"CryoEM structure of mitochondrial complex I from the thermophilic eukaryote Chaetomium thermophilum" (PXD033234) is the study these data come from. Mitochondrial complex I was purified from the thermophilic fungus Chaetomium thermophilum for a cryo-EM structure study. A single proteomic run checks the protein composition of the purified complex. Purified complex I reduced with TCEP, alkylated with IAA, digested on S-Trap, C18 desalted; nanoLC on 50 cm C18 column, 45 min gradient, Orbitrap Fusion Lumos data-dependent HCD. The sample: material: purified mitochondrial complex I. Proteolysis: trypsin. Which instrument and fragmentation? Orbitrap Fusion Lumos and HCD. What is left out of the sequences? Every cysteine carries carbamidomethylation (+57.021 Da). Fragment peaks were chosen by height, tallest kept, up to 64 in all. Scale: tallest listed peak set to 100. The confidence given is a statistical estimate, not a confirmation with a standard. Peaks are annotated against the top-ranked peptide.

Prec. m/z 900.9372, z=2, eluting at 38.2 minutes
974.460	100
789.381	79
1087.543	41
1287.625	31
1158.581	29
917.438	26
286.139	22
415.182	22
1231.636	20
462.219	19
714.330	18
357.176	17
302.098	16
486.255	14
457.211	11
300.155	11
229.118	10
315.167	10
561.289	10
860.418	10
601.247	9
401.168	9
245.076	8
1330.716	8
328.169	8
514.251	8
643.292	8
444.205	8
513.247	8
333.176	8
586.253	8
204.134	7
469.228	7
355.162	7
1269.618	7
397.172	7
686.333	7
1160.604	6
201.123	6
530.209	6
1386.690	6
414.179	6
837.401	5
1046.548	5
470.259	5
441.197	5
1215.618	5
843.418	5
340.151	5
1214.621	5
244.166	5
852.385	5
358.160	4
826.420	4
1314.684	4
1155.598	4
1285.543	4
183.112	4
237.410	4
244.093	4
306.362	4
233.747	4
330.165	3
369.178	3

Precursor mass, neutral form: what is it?
Neutral mass: 1799.860 Da; formula: (m/z − 1.00728) × 2.

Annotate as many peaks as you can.
y2 +GK (204.134), y3 +E (333.176), y4 +E (462.219), y5 +V (561.289), y7 +PM (789.381), y8 +A (860.418), y9 +G (917.438), y10 +G (974.460), y11 +I (1087.543), y12 +A (1158.581), y13 +E (1287.625), y14 +V (1386.690), b3 +LGD (286.139), b4 +E (415.182), b5 +V (514.251), b6 +E (643.292), b7 +A (714.330), y3-H2O (315.167), y4-H2O (444.205), y13-H2O (1269.618), b4-H2O (397.172), a5 (486.255), a7 (686.333), internal EV-CO (201.123), internal EV (229.118), internal DE (245.076), internal VEA (300.155), internal GDE (302.098), internal PMV (328.169), internal EVE-H2O (340.151), internal EVE (358.160), internal GDEV (401.168), internal PMVE (457.211), internal PMVEE (586.253)

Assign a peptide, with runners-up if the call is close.
#1 LGDEVEAIGGAPMVEEGK (firm, 99%)

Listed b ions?
b3, b4, b5, b6 and b7.

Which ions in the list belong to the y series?
y2, y3, y4, y5, y7, y8, y9, y10, y11, y12, y13 and y14.

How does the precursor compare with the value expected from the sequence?
m/z (calc) = 900.9378; error = -0.7 ppm.

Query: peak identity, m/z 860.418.
m/z 860.418 is identified as y8, representing the last 8 residues (APMVEEGK), charge 1+.